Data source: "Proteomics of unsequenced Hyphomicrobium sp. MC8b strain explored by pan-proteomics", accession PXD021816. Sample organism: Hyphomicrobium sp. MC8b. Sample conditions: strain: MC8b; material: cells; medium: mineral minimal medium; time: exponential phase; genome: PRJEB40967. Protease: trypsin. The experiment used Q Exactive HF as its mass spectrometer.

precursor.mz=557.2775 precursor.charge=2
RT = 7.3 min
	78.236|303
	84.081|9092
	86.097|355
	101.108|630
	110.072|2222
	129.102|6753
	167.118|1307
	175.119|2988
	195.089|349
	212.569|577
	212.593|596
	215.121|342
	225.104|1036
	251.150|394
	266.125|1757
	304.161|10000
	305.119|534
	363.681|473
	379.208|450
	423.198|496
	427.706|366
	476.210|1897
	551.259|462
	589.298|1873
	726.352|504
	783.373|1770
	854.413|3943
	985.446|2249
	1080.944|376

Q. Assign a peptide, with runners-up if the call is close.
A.
#1 KMAGHLGDER - 99%

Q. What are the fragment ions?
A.
84.081: Imm-K-NH3
86.097: Imm-L/I
101.108: a(1)
110.072: Imm-H
175.119: y(1)
195.089: internal GH
251.150: internal HL
266.125: internal AGH
304.161: y(2)
363.681: y(6)++
379.208: internal AGHL
423.198: internal HLGD
427.706: y(8)++
476.210: y(4)
589.298: y(5)
726.352: y(6)
783.373: y(7)
854.413: y(8)
985.446: y(9)

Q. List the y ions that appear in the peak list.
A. y1, y2, y4, y5, y6, y7, y8 and y9.

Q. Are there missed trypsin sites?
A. Uncut after K1; total 1.

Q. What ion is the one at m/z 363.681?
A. You are looking at y(6)++ at m/z 363.681, which corresponds to the last 6 residues (HLGDER), charge 2+.

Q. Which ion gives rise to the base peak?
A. m/z 304.161 is identified as y(2), representing the last 2 residues (ER), charge 1+.